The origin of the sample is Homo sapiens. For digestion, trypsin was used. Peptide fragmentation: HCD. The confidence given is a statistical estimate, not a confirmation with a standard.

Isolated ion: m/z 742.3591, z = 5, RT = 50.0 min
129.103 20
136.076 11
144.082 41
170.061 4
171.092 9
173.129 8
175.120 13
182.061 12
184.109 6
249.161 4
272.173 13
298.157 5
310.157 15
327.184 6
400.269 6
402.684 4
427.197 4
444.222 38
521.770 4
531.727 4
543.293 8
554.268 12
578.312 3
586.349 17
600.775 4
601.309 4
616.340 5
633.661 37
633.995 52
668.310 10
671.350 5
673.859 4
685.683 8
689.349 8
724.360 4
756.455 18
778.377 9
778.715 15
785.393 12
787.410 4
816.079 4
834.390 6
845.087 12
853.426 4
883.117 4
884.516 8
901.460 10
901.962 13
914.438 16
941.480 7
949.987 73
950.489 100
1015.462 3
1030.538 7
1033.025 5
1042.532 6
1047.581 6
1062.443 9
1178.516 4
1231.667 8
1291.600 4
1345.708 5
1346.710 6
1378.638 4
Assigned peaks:
136.08 → Imm-Y
175.12 → y1
402.68 → b7^2+
427.20 → y4-NH3
444.22 → y4
521.77 → y9^2+
531.73 → b9^2+
543.29 → y5
578.31 → y10^2+
671.35 → y6
685.68 → y17^3+
778.38 → y19^3+
778.72 → y19^3+ isotope
785.39 → y7
816.08 → y20^3+
845.09 → y21^3+
914.44 → y8
1042.53 → y9
1062.44 → b9
Proposed peptide: AKKDDMDEEISIYDGRWEIEELKENQVPGDR
ID confidence: highly likely, 90%
Modified residues: none; Monoisotopic mass: 3706.7421 Da; Mass error: +4.6 ppm; Share of listed intensity explained: 23%; Precursor neutral mass: 3706.759 Da